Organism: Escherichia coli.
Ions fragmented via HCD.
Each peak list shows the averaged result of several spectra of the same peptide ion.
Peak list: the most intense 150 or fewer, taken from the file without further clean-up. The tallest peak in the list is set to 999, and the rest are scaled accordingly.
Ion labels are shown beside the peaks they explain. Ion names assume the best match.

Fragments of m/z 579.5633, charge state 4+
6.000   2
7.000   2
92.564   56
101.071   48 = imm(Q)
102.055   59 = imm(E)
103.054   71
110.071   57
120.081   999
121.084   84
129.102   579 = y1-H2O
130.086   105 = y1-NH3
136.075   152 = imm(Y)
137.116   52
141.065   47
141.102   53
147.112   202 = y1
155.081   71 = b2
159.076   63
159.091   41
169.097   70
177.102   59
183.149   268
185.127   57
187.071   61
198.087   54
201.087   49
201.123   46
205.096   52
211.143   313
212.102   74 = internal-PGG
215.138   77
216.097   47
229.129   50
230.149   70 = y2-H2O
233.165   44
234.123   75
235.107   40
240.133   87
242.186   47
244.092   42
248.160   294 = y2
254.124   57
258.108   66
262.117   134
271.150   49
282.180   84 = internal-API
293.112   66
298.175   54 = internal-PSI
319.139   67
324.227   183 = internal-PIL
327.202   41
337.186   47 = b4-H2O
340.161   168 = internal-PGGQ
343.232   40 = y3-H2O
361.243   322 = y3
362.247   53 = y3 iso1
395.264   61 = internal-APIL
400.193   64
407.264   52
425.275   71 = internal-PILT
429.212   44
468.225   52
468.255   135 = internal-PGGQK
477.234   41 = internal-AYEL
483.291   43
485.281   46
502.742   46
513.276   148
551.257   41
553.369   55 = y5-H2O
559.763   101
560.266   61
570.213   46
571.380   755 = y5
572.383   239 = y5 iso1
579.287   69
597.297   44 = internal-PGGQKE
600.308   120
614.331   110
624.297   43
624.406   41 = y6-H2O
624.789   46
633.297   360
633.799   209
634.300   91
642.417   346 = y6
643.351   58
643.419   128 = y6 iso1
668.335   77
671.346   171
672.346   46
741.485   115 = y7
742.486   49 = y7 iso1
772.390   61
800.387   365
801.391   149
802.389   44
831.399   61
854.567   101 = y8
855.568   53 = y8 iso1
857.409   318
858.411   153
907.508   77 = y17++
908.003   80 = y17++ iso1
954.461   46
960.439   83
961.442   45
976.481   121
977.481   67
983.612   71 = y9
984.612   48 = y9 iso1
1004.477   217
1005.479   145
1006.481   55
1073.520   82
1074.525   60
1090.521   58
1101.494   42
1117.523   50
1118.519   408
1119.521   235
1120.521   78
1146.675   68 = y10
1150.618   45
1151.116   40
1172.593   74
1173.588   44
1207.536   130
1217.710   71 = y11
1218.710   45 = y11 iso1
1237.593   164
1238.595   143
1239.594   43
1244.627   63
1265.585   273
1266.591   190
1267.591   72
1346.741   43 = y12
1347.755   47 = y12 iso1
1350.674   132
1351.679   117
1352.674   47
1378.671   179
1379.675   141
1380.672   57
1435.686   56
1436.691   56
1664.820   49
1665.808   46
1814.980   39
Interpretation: GPSIM(+15.99)PGGQKEAYELVAPILTK (99%)
Mods: oxidation on M5
Theoretical neutral mass: 2314.2243 Da
Explained intensity: 33%
Bond coverage: 13 of 21